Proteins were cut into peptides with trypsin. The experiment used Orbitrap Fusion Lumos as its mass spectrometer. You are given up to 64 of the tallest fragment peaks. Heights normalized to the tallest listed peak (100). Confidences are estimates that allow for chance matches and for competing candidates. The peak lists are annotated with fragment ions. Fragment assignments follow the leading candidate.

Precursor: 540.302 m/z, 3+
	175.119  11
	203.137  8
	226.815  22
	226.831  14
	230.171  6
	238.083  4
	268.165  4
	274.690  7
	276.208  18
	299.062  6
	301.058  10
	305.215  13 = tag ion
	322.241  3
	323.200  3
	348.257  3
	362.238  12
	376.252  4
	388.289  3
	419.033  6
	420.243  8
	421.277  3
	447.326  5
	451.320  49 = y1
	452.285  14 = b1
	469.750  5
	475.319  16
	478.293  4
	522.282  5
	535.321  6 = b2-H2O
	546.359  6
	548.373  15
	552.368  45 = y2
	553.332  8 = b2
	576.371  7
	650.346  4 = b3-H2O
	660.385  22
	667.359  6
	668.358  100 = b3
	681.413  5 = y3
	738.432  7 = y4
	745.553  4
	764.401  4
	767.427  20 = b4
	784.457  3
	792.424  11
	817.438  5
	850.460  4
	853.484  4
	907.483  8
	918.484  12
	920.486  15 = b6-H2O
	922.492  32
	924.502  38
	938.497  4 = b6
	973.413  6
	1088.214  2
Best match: (+304.21)-FTDVNGETK(+304.21)
Conf.: very strong
Chemical formula: C59[13C]14H117N13[15N]4O23
Explained intensity: 43%
Bond coverage: 8 of 8
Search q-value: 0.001
Order not fixed by the main ion series: none